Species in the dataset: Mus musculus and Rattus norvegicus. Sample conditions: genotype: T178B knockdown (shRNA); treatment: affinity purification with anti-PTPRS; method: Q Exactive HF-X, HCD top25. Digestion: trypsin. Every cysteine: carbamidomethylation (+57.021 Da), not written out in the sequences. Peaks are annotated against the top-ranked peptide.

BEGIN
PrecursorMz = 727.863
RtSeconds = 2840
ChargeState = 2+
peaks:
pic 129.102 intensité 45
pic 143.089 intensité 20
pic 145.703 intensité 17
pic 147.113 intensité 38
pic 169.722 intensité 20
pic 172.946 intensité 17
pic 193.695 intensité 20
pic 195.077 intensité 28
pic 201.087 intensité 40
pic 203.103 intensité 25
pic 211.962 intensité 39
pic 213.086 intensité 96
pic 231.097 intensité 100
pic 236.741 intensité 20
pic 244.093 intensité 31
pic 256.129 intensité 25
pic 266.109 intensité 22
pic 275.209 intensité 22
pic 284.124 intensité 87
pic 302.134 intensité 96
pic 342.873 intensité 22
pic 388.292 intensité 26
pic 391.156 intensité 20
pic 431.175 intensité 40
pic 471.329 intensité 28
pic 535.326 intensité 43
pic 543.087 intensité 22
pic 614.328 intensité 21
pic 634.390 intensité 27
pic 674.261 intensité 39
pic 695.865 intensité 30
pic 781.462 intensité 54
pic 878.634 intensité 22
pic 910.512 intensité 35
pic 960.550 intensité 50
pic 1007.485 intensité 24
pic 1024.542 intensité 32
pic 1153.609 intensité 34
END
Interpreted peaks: y1 +K 147.113, y2 +K 275.209, y3 +L 388.292, y4 +M[Oxidation] 535.326, y5 +V 634.390, y6 +F 781.462, y7 +E 910.512, y8 +N 1024.542, y9 +E 1153.609, b2 +[Formyl]-TT 231.097, b3 +A 302.134, b4 +E 431.175, b6 +NE 674.261, y1-H2O 129.102, y4-CH4SO 471.329, y8-CH4SO 960.550, b2-H2O 213.086, b3-H2O 284.124, a2 203.103, precursor-CH4SO++ 695.865, internal-AE 201.087, internal-EN 244.093
Best match: [Formyl]-TTAENEFVM[Oxidation]LKK
Probability: 90%
Competing matches: none
Formula: C63H103N15O22S
Intensity explained: 74%
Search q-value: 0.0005
Precursor neutral mass: 1453.711 Da
Residues whose order the peaks leave open: T1-T2